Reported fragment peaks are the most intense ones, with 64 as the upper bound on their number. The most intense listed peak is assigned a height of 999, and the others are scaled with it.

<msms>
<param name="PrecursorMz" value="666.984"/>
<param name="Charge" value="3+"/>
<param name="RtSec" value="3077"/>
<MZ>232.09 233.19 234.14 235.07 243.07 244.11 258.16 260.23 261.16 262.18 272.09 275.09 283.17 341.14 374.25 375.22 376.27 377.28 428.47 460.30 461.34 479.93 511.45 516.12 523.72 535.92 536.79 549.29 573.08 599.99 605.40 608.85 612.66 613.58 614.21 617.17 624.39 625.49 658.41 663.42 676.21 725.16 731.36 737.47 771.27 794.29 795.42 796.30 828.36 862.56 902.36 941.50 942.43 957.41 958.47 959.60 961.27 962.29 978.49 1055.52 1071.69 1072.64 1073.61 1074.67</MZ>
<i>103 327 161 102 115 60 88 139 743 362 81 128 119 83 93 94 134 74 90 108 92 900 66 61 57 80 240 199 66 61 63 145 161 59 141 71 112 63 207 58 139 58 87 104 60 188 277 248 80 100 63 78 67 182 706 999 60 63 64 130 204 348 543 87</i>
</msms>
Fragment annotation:
612.66 → y5
549.29 → y10++
663.42 → y12++
828.36 → y15++
624.39 → y17+++
902.36 → b8
959.60 → b9
941.50 → b9-H2O
535.92 → b10-H2O++
613.58 → y5 isotope
Best hit: ETNNNTDLGEDAIHQLSK [99%]
Molecular formula: C81H131N25O34
Calculated monoisotopic mass: 1997.9290 Da
Explained intensity: 17%
Backbone bonds with an ion: 6 of 17
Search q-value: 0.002
Taxon: Mus musculus
Neutral mass: 1997.930 Da
Residues the ladder does not order: T2-N3, N4-T6, D7-L8, E10-I13, H14-K18

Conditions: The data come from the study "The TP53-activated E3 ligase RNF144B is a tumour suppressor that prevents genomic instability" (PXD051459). The sample was taken from Mus musculus. The sample: material: oncogene-expressing (E1A, HRas G12V) mouse embryonic fibroblasts; genotype: Rnf144b knockdown (shRNA); medium: DMEM with 10% FBS. Proteins were proteolysed with trypsin. Acquisition: HCD on Orbitrap Eclipse. Expect fragment mass errors of up to 0.5 m/z.